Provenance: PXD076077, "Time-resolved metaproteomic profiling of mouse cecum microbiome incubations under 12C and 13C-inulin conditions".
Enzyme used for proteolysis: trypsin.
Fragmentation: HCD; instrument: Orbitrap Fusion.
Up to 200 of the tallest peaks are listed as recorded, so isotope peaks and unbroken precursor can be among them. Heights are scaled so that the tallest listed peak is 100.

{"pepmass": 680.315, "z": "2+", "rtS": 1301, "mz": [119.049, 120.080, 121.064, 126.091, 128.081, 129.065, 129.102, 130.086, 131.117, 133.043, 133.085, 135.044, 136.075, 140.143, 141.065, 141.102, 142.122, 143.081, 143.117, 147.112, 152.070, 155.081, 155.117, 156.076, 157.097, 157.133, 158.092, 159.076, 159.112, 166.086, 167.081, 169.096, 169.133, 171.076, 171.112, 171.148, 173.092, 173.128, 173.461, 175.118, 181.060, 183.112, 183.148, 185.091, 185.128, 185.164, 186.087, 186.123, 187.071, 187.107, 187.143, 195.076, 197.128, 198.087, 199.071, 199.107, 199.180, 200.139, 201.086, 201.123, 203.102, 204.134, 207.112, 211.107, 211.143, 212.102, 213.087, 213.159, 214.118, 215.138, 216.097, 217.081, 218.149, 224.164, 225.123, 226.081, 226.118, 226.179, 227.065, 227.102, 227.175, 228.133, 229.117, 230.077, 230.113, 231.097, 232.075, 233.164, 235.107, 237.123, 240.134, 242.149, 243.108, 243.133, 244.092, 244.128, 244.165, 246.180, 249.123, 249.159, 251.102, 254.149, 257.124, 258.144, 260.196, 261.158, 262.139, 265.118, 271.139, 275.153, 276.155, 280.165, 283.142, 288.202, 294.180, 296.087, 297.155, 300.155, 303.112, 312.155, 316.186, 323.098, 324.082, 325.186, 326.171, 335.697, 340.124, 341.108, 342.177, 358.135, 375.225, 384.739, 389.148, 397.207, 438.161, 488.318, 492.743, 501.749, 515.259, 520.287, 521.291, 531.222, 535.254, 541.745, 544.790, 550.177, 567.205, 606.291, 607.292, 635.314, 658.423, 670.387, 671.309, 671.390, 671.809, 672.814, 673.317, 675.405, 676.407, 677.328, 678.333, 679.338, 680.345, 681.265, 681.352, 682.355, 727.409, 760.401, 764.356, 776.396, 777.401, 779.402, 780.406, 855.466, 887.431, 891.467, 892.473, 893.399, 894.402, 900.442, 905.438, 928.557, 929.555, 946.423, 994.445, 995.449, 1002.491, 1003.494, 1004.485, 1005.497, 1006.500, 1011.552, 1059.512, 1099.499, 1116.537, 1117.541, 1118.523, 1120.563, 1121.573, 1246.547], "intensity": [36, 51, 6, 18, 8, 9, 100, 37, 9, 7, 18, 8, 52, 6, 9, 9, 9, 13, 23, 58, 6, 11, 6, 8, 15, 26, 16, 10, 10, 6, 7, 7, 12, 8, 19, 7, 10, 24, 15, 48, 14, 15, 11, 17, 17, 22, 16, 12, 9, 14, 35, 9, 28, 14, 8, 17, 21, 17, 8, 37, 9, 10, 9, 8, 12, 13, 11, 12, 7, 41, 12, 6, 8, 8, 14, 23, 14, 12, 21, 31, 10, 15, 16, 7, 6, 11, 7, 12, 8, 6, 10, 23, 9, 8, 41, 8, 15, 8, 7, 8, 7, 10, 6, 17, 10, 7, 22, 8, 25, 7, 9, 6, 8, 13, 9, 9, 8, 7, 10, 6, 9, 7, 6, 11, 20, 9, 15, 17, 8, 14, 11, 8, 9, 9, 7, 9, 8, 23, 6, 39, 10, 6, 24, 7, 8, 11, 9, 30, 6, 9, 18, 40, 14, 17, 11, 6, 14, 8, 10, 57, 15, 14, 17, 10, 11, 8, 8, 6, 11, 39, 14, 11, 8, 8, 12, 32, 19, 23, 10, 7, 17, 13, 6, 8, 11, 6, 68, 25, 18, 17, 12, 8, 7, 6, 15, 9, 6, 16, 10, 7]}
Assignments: 147.11 is y1+ +K; 262.14 is y2+ +D; 375.23 is y3+ +L; 535.25 is y4+ +C[+57.0215]; 606.29 is y5+ +A; 677.33 is y6+ +A; 776.40 is y7+ +V; 905.44 is y8+ +E; 1002.49 is y9+ +P; 501.75 is y9++; 1116.54 is y10+ +N; 244.09 is b2+ +QD; 358.14 is b3+ +N; 129.10 is y1-H2O+; 130.09 is y1-NH3+; 244.13 is y2-H2O+; 887.43 is y8-H2O+; 492.74 is y9-H2O++; 1099.50 is y10-NH3+; 226.08 is b2-H2O+; 227.07 is b2-NH3+; 340.12 is b3-H2O+; 341.11 is b3-NH3+; 438.16 is b4-NH3+; 567.21 is b5-NH3+; 216.10 is a2+; 671.31 is p-H2O++; 242.15 is int VAA; 300.16 is int EVA; 303.11 is int AAC[+57.0215]; 326.17 is int PEV; 389.15 is int C[+57.0215]LD; 397.21 is int PEVA; 133.04 is imm. C(cam); 607.29 is y5+ iso1; 671.81 is p-H2O++ iso1; 678.33 is y6+ iso1; 679.34 is y6+ iso2; 777.40 is y7+ iso1; 1003.49 is y9+ iso1; 1117.54 is y10+ iso1
Best hit: QDNPEVAAC[+57.0215]LDK
Certainty: near certain
Modifications: carbamidomethylation on C9; Monoisotopic mass: 1358.6136 Da; Explained intensity: 30%; Observed mass: 1358.615 Da; Order taken from the database: Q1-D2